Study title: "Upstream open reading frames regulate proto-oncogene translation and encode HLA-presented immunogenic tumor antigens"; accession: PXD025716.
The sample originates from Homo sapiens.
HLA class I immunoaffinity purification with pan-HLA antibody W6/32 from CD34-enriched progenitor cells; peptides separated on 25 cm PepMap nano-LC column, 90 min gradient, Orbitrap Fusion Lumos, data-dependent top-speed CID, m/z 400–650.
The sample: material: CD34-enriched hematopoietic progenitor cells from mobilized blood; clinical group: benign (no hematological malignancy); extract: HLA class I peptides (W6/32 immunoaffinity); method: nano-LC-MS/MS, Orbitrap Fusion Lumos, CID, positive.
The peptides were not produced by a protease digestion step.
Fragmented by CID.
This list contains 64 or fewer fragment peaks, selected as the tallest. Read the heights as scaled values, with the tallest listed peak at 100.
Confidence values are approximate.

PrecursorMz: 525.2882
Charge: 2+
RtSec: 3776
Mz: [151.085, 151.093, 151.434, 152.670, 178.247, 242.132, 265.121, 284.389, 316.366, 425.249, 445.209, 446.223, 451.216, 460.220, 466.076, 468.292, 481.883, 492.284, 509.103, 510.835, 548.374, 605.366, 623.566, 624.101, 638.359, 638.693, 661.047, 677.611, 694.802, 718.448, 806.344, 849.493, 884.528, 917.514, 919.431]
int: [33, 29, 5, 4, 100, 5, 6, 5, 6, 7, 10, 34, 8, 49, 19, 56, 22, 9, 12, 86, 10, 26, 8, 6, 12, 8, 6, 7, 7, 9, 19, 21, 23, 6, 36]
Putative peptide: AEMILKVVM[+15.9949] (secure)
Modified residues: oxidation on M9 | Elemental formula: C46H84N10O13S2 | Calculated mass: 1048.5661 Da | Protein match: Vacuolar protein sorting-associated protein 53 homolog (VPS53, Q5VIR6) | Location: 736-744 | Species: Homo sapiens | Residues the ladder does not order: A1-E2, K6-V7
Labelled peaks:
ion	m/z
y5	605.37
b8	884.53
y7	849.49
b4	445.21
y6	718.45
y4	492.28
y7^2	425.25
y2	265.12